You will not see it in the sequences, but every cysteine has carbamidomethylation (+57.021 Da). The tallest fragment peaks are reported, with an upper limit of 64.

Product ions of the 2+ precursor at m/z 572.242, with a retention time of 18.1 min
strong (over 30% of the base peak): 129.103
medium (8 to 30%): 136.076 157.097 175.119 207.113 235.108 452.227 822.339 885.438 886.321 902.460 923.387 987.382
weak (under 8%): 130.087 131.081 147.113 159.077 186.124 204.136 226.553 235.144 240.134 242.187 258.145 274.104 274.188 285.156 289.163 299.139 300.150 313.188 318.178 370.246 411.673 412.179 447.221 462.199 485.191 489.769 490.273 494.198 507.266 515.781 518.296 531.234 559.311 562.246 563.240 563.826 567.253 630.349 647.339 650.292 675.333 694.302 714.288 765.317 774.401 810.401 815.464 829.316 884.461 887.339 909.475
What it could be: {"GVTGDM[+15.9949]DYNR": "secure, 99%"}
Modified residues: oxidation on M6 | Elemental formula: C45H70N14O19S | Theoretical neutral mass: 1142.4662 Da | Explained intensity: 58% | Bond coverage: 8 of 9 | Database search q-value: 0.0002 | From protein: Diguanylate cyclase (GGDEF) domain-containing protein (Ferpe_0074, H9U9P3) | Protein positions: 2-11 | Species: Fervidobacterium pennivorans | Order taken from the database: G1-V2
Ions assigned: 175.119 [y1] | 289.163 [y2] | 452.227 [y3] | 567.253 [y4] | 714.288 [y5] | 829.316 [y6] | 987.382 [y8] | 494.198 [y8++] | 157.097 [b2] | 258.145 [b3] | 650.292 [y5-CH4SO] | 765.317 [y6-CH4SO] | 822.339 [y7-CH4SO] | 923.387 [y8-CH4SO] | 462.199 [y8-CH4SO++] | 485.191 [y8-H2O++] | 240.134 [b3-H2O] | 412.179 [b5-H2O] | 129.103 [a2] | 563.240 [prec-H2O++] | 131.081 [internal-TG-CO] | 159.077 [internal-TG] | 274.104 [internal-TGD] | 136.076 [imm Y]

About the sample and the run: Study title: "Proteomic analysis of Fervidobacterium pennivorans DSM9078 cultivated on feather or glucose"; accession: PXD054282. The sample was sourced from Fervidobacterium pennivorans DSM 9078. Conditions of this sample: strain: DSM 9078; genome: CP003260. For digestion, trypsin was used. Which instrument? Orbitrap Exploris 480.